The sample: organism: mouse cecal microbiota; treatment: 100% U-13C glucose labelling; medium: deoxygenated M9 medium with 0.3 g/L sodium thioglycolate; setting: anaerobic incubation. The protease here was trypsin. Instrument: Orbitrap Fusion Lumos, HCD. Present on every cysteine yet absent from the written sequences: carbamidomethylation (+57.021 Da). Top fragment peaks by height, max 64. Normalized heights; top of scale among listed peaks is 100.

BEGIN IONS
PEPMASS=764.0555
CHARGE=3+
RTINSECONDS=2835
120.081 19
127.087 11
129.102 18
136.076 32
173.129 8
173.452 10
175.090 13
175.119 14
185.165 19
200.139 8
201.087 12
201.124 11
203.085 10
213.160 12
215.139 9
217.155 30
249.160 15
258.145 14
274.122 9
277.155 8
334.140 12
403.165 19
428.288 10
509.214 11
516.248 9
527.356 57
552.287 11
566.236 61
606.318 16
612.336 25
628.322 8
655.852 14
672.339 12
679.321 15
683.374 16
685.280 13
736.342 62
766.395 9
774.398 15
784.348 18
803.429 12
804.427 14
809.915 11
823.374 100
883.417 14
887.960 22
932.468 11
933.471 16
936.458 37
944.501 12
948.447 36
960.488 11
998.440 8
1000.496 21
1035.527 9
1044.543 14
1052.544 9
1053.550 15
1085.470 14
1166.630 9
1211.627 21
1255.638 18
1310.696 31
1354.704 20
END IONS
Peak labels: y1 +R (175.119); y4 +CSS (509.214); y5 +G (566.236); y6 +I (679.321); y7 +G (736.342); y8 +S (823.374); y9 +I (936.458); y10 +V (1035.527); y15^2+ (774.398); y16^2+ +A (809.915); y18^2+ +GV (887.960); y19^2+ +I (944.501); y21^2+ +AE (1044.543); b2 +AM (203.085); b3 +A (274.122); b4 +E (403.165); b5 +I (516.248); b7 +GV (672.339); b13 (1255.638); b13^2+ (628.322); b14 +V (1354.704); a2 (175.090); IS-28 internal (173.129); VI-28 internal (185.165); AE internal (201.087); IS internal (201.124); VI internal (213.160); ISG internal (258.145); PKDTAV internal (612.336)
Top candidate: AMAEIGVAPKDTAVISGIGCSSR
Match probability: 99%
Modifications: only the fixed ones; Error: -0.5 ppm; Cleavages seen: 14 of 22; Neutral mass: 2289.145 Da; Residues whose order the peaks leave open: A1-M2, G6-V7, P9-A13, C20-S22